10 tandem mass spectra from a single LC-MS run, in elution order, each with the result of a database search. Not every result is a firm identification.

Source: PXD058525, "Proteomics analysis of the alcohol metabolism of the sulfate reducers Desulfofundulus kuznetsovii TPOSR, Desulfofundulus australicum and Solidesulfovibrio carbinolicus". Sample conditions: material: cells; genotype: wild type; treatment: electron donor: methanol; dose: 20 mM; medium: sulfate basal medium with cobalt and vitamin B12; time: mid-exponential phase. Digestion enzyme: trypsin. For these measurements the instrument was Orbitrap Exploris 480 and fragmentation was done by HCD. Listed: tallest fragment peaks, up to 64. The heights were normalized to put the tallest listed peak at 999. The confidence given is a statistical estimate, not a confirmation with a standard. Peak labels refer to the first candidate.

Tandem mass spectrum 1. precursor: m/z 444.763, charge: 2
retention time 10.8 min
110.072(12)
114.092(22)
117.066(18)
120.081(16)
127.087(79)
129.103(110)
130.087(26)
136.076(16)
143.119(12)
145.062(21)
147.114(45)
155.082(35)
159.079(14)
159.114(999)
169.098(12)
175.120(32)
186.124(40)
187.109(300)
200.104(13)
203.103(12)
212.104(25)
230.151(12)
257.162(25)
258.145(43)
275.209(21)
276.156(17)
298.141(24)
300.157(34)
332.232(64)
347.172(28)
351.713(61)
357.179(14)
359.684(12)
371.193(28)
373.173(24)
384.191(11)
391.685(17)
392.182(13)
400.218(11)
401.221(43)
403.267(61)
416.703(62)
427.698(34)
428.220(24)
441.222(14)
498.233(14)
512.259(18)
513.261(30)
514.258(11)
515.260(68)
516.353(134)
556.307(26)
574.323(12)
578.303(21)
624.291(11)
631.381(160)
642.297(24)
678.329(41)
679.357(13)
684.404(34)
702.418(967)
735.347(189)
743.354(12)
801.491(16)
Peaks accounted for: 129.103 y1-H2O+, 130.087 y1-NH3+, 147.114 y1+, 159.114 a2+, 169.098 b2-H2O+, 186.124 int(GK), 187.109 b2+, 230.151 a3+, 257.162 int(AGK), 258.145 b3+, 275.209 y2+, 300.157 int(ADL), 332.232 y3+, 351.713 y7++, 357.179 int(DLAG), 371.193 int(ADLA), 373.173 b4+, 403.267 y4+, 516.353 y5+, 631.381 y6+, 684.404 y7-H2O+, 702.418 y7+, 801.491 y8+
Peptide call: SVADLAGKK (very high, 99%)

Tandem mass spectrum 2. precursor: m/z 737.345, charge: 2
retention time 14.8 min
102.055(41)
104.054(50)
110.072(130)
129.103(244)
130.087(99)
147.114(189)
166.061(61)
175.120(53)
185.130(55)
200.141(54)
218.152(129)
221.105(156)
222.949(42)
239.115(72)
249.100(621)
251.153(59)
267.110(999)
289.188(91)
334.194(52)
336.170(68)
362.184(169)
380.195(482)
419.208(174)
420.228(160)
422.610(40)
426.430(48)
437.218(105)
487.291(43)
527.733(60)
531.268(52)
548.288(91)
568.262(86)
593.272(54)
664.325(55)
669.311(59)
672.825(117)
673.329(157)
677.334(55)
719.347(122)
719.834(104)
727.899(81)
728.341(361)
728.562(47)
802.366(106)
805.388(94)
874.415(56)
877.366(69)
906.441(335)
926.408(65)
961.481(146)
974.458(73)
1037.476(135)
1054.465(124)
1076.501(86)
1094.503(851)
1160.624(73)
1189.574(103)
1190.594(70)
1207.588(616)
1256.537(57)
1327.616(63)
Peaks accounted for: 102.055 a1+, 104.054 M immonium, 110.072 H immonium, 129.103 y1-H2O+, 130.087 y1-NH3+, 147.114 y1+, 200.141 y2-H2O+, 218.152 y2+, 239.115 a2+, 249.100 b2-H2O+, 251.153 int(HL), 267.110 b2+, 289.188 y3+, 362.184 b3-H2O+, 380.195 b3+, 419.208 b4-H2O+, 420.228 y4+, 437.218 b4+, 527.733 b9++, 531.268 y5-NH3+, 548.288 y5+, 568.262 b5+, 664.325 y12-NH3++, 669.311 b6+, 672.825 y12++, 673.329 y12++ 13C, 677.334 y6+, 728.341 precursor-H2O++, 805.388 y7+, 906.441 y8+, 926.408 b8+, 1037.476 y9+, 1054.465 b9+, 1076.501 y10-H2O+, 1094.503 y10+, 1189.574 y11-H2O+, 1207.588 y11+, 1256.537 b11+, 1327.616 y12-NH3+
Peptide call: EHLGMTQEQMAAK (high, 90%)

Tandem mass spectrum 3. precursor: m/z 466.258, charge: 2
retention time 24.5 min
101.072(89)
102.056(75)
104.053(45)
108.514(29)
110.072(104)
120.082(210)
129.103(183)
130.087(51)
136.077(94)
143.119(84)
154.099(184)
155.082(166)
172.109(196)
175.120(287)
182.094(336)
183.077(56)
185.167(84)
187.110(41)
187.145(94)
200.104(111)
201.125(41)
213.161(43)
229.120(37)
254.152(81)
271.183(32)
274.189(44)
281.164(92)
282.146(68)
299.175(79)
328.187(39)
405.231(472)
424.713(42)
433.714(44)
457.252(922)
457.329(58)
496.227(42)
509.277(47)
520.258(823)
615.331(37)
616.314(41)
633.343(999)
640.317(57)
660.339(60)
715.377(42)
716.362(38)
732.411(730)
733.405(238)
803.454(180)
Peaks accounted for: 101.072 a1+, 104.053 M immonium, 172.109 a2+, 175.120 y1+, 182.094 b2-H2O+, 183.077 b2-NH3+, 185.167 int(VL-CO), 200.104 b2+, 201.125 int(LD-CO), 213.161 int(VL), 229.120 int(LD), 274.189 y2+, 281.164 b3-H2O+, 282.146 b3-NH3+, 299.175 b3+, 328.187 int(VLD), 405.231 y3+, 457.252 precursor-H2O++, 509.277 b5-H2O+, 520.258 y4+, 615.331 y5-H2O+, 616.314 y5-NH3+, 633.343 y5+, 640.317 b6-H2O+, 732.411 y6+, 803.454 y7+
Peptide call: QAVLDMVR (very high, 99%)

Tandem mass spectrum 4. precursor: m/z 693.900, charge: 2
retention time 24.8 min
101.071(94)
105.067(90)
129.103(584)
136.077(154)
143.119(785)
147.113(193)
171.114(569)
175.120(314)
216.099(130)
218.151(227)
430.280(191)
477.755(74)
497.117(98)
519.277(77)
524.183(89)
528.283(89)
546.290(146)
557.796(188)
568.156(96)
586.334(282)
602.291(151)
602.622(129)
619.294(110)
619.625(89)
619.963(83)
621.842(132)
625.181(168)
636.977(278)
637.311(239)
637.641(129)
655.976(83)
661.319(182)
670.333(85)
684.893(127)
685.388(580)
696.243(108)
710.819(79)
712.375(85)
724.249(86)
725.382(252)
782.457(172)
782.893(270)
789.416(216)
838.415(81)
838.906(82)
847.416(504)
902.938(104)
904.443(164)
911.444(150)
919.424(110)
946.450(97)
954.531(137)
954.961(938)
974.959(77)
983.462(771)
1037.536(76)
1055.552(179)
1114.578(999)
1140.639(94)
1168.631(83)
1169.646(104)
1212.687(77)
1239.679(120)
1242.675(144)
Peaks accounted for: 101.071 Q immonium, 136.077 Y immonium, 175.120 y1+, 684.893 precursor-H2O++, 685.388 precursor-NH3++, 782.457 b7+, 1212.687 b11+
Peptide call: RDQAVIVPLYGR (low, 50%); or AGADRVAALETLAK isolated at M+1 (very low, 25%)
Another sequence also explains some of the peaks.

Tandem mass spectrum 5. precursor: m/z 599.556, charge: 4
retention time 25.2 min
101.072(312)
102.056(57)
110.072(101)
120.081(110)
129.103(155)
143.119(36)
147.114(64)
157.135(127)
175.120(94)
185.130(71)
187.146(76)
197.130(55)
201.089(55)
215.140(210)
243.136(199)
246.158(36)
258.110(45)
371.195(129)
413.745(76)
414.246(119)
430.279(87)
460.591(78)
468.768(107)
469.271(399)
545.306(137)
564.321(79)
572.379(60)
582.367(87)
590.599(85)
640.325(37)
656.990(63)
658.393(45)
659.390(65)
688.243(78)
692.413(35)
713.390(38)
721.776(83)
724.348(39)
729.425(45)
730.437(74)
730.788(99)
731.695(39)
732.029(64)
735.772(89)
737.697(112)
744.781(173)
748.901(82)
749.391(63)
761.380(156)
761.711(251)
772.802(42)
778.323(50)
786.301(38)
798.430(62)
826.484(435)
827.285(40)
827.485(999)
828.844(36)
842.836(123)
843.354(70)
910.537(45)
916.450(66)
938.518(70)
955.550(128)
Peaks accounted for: 102.056 E immonium, 110.072 H immonium, 120.081 F immonium, 157.135 a2+, 175.120 y1+, 185.130 b2+, 564.321 b5+, 656.990 y16+++, 692.413 y5+, 737.697 y18+++, 761.380 y19+++, 761.711 y19+++ 13C, 916.450 b16++
Peptide call: IAELHHEEGNTTEELKFLER (high, 90%)
Probably mixed in: LEQPAIDAIAR (2+, m/z 598.84): 243.136 b2+, 246.158 y2+, 371.195 b3+, 430.279 y4+, 545.306 y5+, 658.393 y6+, 826.484 y8+

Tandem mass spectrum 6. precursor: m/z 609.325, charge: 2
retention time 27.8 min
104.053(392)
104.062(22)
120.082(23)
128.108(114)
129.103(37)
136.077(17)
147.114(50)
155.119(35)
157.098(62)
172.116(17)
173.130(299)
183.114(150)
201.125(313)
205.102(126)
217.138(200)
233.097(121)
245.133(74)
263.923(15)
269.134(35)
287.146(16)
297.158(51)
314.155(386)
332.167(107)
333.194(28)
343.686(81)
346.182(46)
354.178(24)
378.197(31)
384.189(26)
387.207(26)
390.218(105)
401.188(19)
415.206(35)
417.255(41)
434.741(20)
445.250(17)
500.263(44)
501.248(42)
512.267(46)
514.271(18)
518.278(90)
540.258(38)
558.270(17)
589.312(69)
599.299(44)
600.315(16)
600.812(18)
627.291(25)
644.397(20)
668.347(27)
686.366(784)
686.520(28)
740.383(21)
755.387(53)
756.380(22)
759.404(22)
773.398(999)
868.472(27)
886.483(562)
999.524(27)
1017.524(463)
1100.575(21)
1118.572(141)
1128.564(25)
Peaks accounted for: 104.053 M immonium, 129.103 y1-H2O+, 147.114 y1+, 173.130 a2+, 183.114 b2-H2O+, 201.125 b2+, 205.102 int(TM-CO), 217.138 int(ML-CO), 233.097 int(TM), 245.133 int(ML), 297.158 int(PAQ), 314.155 b3-H2O+, 332.167 b3+, 333.194 y2+, 343.686 y6++, 346.182 int(TML), 354.178 int(PAQG), 378.197 y7-H2O++, 384.189 int(SPAQ), 387.207 y7++, 390.218 y3+, 417.255 a4+, 434.741 y8-H2O++, 445.250 b4+, 500.263 y9-H2O++, 501.248 y4-NH3+, 514.271 b5-H2O+, 518.278 y4+, 540.258 int(PAQGW), 589.312 y5+, 600.315 precursor-H2O++, 600.812 precursor-NH3++, 686.366 y6+, 755.387 y7-H2O+, 773.398 y7+, 868.472 y8-H2O+, 886.483 y8+, 1017.524 y9+, 1118.572 y10+
Peptide call: VTMLSPAQGWK (very high, 99%)

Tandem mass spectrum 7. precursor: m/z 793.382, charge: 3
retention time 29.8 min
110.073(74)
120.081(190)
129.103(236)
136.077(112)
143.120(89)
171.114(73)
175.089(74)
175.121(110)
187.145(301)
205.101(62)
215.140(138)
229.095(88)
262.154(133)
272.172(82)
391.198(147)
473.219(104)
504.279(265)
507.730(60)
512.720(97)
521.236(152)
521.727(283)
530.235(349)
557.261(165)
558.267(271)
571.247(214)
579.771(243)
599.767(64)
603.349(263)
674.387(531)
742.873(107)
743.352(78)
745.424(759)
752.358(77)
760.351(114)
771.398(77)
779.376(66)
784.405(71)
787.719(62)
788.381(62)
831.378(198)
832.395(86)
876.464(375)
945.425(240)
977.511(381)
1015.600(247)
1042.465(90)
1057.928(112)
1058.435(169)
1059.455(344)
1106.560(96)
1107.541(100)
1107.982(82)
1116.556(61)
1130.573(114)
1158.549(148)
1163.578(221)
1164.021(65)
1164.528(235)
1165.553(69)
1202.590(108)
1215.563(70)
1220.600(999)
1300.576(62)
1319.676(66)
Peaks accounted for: 143.120 int(AV-CO), 171.114 int(AV), 175.121 y1+, 229.095 int(NN), 262.154 y2+, 391.198 y3+, 473.219 b8++, 504.279 y4+, 521.236 b9-H2O++, 521.727 b9-NH3++, 530.235 b9++, 558.267 b5+, 571.247 b10-NH3++, 579.771 b10++, 599.767 b11-NH3++, 603.349 y5+, 674.387 y6+, 745.424 y7+, 760.351 b6+, 787.719 precursor-NH3+++, 831.378 b7+, 876.464 y8+, 945.425 b8+, 977.511 y9+, 1059.455 b9+, 1106.560 y10+, 1158.549 b10+, 1163.578 y11+, 1202.590 y12-H2O+, 1215.563 b11+, 1220.600 y12+, 1319.676 y13+
Peptide call: TGRNEW[Oxidation]ANNVGGETMAAVIESR (very high, 99%)

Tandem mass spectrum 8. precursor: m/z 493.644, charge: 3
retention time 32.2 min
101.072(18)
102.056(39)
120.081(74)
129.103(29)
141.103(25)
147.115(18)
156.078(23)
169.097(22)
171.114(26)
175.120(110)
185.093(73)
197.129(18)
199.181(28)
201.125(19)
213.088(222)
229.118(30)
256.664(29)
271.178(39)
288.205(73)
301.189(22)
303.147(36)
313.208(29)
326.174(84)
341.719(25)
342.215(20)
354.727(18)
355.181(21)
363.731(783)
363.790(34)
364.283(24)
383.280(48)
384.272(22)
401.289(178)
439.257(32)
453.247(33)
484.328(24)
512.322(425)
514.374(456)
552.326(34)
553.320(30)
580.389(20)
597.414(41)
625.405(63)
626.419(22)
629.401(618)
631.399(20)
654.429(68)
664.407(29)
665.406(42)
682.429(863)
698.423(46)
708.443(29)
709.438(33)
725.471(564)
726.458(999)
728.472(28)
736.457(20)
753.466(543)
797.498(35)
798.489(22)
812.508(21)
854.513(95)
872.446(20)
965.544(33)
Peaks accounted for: 102.056 E immonium, 141.103 int(AP-CO), 169.097 int(AP), 171.114 int(LG), 175.120 y1+, 185.093 int(PD-CO), 201.125 int(DI-CO), 213.088 int(PD), 229.118 int(DI), 256.664 b4++, 271.178 y2-NH3+, 288.205 y2+, 313.208 b5++, 326.174 int(PDI), 341.719 b6++, 354.727 y6-H2O++, 363.731 y6++, 383.280 b3+, 401.289 y3+, 439.257 int(PDII), 484.328 a4+, 512.322 b4+, 514.374 y4+, 597.414 a5+, 625.405 b5+, 629.401 y5+, 654.429 a6+, 665.406 b6-NH3+, 682.429 b6+, 708.443 y6-H2O+, 725.471 a7+, 726.458 y6+, 753.466 b7+, 797.498 y7+, 854.513 y8+, 965.544 b9+
Peptide call: RLIELGAPDIIIR (very high, 99%)

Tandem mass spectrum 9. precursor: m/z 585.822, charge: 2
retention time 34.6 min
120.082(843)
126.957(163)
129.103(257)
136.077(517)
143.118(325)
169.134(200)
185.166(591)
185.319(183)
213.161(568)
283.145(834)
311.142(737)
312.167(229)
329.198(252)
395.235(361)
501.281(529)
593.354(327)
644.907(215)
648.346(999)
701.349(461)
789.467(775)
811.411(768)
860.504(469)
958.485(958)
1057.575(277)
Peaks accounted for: 120.082 F immonium, 136.077 Y immonium, 185.166 a2+, 213.161 b2+, 283.145 int(FY-CO), 311.142 int(FY), 312.167 y3-NH3+, 329.198 y3+, 501.281 y5+, 648.346 y6+, 811.411 y7+, 958.485 y8+
Peptide call: IVFYFTAPGR (very high, 99%)

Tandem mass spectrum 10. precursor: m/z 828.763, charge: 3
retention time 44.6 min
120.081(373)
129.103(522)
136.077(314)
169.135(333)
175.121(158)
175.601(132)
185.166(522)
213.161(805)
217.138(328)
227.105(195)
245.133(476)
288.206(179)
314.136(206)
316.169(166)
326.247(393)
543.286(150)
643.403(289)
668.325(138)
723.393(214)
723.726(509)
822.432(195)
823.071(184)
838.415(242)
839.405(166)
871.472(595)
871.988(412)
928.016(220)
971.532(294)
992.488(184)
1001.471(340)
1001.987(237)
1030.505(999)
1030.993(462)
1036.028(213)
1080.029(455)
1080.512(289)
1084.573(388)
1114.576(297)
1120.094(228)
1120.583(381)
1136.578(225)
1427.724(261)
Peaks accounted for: 120.081 F immonium, 129.103 y1-H2O+, 136.077 Y immonium, 185.166 a2+, 213.161 b2+, 326.247 b3+, 822.432 y14-H2O++, 823.071 precursor-NH3+++, 838.415 y7+, 1001.471 y8+, 1001.987 y17++, 1030.505 y18++, 1080.029 y19++, 1114.576 y9+, 1136.578 y20++, 1427.724 y12+
Peptide call: IVLVGPDEAYEALLYSDERFGK (high, 90%)